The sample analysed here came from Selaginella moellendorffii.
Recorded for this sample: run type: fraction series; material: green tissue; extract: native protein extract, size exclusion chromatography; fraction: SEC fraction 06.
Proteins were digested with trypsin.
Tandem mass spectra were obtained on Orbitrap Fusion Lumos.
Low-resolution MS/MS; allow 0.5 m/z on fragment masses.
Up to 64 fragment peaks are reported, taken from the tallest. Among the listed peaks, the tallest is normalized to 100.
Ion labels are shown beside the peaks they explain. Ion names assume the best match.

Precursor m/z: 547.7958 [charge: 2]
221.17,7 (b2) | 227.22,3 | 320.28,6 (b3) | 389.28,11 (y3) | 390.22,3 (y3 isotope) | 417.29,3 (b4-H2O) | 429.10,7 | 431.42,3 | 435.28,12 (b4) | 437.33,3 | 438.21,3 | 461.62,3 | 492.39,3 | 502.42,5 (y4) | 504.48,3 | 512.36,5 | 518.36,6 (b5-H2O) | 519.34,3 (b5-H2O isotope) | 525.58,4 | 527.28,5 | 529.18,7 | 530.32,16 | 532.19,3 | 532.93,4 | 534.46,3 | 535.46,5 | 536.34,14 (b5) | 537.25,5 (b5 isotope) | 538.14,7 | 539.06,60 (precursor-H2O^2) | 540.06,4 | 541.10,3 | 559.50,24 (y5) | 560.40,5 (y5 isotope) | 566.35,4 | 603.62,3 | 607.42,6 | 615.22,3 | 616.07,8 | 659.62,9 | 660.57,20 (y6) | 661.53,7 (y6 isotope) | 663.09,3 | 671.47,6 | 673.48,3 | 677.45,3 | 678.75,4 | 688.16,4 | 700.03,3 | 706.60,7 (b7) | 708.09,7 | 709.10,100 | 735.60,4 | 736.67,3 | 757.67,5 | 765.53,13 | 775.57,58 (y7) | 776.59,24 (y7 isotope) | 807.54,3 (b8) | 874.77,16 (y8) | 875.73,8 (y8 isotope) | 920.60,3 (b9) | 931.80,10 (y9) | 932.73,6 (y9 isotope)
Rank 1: YGVDTGLTLR
Confidence: 99%
PTMs: none | Chemical formula: C48H79N13O16 | Precursor mass error: +0.2 ppm | Intensity explained: 54% | Backbone bonds with an ion: 9 of 9 | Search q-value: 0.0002